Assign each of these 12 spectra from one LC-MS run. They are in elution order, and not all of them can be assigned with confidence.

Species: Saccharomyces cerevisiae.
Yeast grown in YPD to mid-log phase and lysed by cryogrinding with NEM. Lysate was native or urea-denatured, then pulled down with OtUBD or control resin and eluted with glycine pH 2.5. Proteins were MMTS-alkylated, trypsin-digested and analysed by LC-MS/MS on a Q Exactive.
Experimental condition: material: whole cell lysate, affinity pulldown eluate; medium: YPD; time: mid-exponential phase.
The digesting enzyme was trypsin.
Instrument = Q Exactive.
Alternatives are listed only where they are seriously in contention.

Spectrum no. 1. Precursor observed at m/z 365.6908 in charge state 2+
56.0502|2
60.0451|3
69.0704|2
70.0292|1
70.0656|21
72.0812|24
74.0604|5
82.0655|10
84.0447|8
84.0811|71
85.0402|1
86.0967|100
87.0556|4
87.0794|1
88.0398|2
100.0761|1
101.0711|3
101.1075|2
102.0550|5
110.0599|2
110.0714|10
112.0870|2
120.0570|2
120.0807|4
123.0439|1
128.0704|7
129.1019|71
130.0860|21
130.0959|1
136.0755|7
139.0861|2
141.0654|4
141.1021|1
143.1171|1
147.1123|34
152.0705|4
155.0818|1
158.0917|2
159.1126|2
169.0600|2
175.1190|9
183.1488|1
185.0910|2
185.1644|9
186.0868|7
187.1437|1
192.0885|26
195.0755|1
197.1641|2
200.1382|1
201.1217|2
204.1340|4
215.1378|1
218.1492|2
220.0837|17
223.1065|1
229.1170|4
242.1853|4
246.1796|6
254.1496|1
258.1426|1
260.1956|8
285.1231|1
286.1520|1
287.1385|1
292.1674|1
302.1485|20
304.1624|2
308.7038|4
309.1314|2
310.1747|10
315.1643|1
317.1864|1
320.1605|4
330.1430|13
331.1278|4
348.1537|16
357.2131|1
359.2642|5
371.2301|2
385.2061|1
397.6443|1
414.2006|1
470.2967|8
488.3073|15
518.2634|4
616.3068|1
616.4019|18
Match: unknown

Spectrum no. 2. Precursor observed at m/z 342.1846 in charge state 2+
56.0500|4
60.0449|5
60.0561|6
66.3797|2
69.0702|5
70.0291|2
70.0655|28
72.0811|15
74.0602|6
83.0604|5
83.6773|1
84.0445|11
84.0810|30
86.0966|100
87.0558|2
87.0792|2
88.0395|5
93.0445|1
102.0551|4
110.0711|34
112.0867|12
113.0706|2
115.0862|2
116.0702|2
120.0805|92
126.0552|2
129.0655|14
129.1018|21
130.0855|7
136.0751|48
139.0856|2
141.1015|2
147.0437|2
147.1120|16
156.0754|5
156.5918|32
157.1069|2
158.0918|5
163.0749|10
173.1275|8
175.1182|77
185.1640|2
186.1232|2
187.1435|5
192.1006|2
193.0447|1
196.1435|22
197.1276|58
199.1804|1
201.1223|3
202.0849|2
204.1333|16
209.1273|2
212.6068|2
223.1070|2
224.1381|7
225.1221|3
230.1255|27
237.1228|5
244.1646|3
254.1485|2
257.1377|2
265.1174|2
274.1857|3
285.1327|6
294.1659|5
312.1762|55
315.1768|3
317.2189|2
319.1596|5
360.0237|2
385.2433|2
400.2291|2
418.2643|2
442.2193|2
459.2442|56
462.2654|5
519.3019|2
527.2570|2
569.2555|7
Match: no peptide assigned

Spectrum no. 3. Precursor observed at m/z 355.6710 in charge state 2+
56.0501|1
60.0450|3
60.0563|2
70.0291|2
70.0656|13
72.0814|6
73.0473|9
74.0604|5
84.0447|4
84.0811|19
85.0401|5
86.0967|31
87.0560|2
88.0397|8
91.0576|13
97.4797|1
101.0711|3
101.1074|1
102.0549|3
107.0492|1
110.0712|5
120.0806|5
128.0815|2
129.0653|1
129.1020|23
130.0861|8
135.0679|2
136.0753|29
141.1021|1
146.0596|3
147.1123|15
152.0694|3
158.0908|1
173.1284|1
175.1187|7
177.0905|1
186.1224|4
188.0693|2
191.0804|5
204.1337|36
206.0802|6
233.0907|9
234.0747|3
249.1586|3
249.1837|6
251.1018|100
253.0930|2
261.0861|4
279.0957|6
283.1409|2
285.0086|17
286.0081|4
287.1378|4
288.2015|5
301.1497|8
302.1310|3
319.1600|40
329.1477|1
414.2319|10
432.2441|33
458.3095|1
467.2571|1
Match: unidentified

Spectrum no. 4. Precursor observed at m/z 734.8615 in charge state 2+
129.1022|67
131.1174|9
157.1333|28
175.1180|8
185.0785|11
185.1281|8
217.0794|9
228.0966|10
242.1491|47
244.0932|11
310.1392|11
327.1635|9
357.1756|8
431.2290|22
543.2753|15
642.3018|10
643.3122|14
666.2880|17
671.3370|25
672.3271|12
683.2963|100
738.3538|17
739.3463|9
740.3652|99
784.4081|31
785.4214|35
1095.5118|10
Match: no confident match

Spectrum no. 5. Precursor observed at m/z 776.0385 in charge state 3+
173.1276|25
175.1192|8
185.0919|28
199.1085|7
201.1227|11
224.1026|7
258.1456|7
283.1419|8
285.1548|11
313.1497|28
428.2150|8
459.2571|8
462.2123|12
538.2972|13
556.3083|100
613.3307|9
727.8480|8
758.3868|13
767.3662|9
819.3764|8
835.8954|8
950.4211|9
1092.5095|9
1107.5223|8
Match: unidentified

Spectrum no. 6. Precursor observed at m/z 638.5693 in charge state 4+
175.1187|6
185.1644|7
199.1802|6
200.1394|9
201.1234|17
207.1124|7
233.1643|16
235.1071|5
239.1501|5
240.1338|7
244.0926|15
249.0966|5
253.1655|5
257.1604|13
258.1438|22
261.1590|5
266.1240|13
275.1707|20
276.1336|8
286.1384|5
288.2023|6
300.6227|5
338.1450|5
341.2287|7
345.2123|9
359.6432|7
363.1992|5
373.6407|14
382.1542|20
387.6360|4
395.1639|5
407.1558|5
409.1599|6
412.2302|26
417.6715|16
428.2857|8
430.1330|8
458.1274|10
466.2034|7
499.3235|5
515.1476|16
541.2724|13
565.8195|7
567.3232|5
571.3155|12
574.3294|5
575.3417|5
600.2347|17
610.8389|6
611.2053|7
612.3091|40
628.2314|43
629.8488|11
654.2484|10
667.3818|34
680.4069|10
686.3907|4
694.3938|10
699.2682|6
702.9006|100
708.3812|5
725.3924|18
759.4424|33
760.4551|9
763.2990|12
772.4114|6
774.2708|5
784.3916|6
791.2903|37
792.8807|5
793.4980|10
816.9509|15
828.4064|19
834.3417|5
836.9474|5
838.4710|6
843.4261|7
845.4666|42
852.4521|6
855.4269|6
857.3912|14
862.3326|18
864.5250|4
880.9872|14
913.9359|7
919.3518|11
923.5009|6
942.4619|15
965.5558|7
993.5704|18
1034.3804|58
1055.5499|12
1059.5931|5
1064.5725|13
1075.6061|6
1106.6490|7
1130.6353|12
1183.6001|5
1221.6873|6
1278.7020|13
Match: not identified
Seems to contain ions of: GIFQTWQLSATNSHPTK, charge 3, m/z 639.32; its peaks: y3 345.21, y7 784.39, y8 855.43, y9 942.46, y10 1055.55, y11 1183.60

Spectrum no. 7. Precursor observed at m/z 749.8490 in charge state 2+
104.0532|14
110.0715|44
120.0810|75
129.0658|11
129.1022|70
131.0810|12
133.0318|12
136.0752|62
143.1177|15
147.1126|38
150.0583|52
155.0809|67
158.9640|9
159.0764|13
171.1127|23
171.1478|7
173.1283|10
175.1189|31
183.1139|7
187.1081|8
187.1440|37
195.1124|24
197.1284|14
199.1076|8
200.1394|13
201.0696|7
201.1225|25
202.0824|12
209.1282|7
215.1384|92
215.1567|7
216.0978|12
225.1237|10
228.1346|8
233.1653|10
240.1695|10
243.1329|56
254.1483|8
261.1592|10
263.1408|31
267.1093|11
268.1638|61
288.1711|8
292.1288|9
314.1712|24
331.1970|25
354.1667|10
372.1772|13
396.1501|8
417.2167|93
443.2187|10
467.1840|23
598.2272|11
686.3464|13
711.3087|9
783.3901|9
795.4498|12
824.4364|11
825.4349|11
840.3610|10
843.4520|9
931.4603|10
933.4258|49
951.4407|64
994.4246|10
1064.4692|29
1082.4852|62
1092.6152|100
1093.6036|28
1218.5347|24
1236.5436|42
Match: unassigned

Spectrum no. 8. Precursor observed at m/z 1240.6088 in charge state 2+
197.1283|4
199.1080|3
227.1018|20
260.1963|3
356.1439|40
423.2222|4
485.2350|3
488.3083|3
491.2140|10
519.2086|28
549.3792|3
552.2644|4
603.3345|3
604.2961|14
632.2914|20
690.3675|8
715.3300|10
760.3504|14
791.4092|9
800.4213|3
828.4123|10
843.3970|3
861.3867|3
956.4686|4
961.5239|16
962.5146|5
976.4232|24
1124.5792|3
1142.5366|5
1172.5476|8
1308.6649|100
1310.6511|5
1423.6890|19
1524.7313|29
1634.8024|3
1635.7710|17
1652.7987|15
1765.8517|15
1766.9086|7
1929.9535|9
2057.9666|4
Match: not identified

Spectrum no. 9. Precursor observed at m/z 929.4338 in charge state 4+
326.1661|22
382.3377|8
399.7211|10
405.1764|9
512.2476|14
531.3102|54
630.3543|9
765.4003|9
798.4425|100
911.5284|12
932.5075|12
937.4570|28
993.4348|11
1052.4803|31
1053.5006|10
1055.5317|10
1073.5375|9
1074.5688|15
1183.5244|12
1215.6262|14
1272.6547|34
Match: unknown

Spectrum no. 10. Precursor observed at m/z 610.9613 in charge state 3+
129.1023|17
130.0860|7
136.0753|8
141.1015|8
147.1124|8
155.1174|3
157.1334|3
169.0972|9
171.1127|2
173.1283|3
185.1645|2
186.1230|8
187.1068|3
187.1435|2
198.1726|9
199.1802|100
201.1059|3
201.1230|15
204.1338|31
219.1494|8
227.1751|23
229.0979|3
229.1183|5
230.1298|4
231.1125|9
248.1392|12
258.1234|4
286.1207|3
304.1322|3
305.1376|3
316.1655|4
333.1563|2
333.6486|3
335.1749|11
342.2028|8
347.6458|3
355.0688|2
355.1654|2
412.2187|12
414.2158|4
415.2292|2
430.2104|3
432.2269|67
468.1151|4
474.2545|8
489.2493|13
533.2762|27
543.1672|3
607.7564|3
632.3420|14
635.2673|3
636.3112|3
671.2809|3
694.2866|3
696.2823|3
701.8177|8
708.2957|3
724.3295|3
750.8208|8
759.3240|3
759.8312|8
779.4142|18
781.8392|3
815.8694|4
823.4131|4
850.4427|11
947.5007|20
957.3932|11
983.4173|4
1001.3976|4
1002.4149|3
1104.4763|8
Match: no reliable match

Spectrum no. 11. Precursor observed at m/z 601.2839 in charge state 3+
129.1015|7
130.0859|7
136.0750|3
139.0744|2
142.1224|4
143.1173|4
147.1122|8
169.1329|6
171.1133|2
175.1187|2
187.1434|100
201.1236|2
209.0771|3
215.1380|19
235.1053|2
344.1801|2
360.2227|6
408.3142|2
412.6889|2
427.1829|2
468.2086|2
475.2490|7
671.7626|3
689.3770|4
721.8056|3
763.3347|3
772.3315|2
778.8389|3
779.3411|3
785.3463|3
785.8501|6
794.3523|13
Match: not identified

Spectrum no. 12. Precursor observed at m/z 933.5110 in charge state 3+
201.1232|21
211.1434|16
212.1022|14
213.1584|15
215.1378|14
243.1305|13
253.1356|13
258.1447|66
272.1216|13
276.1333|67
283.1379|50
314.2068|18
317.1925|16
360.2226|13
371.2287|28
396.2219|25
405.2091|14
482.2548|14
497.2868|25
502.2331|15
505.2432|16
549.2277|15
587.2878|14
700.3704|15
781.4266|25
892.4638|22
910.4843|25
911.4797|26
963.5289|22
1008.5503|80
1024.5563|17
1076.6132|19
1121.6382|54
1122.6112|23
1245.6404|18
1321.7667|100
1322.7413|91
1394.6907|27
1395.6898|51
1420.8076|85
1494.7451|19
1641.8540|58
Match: GDFQTVLISGFNVVSLLVQNGLHNVK (0.90)
Fragment assignments:
- 258.14: internal-ISG
- 314.21: internal-TVL
- 360.22: y3
- 371.23: internal-LISG
- 405.21: internal-ISGF
- 497.29: y4
- 549.23: b5
- 781.43: y7
- 892.46: y8-NH3
- 1008.55: y9
- 1121.64: y10
- 1321.77: y12
- 1420.81: y13